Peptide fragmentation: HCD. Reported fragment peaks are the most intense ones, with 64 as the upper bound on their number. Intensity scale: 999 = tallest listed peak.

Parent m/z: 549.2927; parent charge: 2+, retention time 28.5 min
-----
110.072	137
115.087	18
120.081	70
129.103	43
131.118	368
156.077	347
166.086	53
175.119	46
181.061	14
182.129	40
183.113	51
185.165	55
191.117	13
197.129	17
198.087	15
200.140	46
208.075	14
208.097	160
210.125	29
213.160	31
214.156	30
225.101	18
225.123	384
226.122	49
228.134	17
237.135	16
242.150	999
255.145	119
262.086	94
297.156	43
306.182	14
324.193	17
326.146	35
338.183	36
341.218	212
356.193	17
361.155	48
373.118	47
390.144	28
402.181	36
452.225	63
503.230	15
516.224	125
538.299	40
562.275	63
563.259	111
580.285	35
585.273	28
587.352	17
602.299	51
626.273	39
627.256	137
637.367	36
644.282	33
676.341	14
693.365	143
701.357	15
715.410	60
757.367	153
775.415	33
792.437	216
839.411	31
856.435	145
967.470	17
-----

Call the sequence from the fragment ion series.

With a charge of 2+, the precursor at m/z 549.2927 amounts to 1096.571 Da as a neutral molecule.

The y series is read from the C-terminus and starts from water plus a proton (19.018):
y1 156.077: +137.059 = H
y2 255.145: +99.068 = V
y3 402.181: +147.036 = M(+15.99)
y4 516.224: +114.043 = N
y5 644.282: +128.058 = Q
y6 757.367: +113.085 = L/I
y7 856.435: +99.068 = V
How far from the last y ion to MH+? 241.14 = possibly L/I + Q (order not shown)

b series | from N-terminus | start H+ (1.007):
b2 242.150: +241.143 = possibly L/I + Q (order not shown)
b3 341.218: +99.068 = V

These singly charged ions give only part of the sequence: [gap 241.143]VLQNM(+15.99)VH. L stands for leucine or isoleucine, which have the same mass.

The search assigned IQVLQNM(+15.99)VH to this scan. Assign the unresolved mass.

IQ weighs 241.143, for the gap of 241.143.
Whole peptide: calculated 1096.570 Da, measured 1096.571.

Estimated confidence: 99%
Explained peaks: immonium H (110.072), y1 (156.077), internal-VL-CO (185.165), internal-QV-CO (200.140), internal-VL (213.160), a2 (214.156), b2-NH3 (225.123), internal-QV (228.134), y2-H2O (237.135), b2 (242.150), y2 (255.145), internal-NM(+15.99) (262.086), b3-NH3 (324.193), y3-CH4SO (338.183), b3 (341.218), internal-LQN (356.193), internal-NM(+15.99)V (361.155), internal-QNM(+15.99) (390.144), y3 (402.181), y4-CH4SO (452.225), internal-LQNM(+15.99) (503.230), y4 (516.224), y5-CH4SO (580.285), y5-NH3 (627.256), y5 (644.282), y6-CH4SO (693.365), y6 (757.367), y7-CH4SO (792.437), y7-NH3 (839.411), y7 (856.435), y8-NH3 (967.470)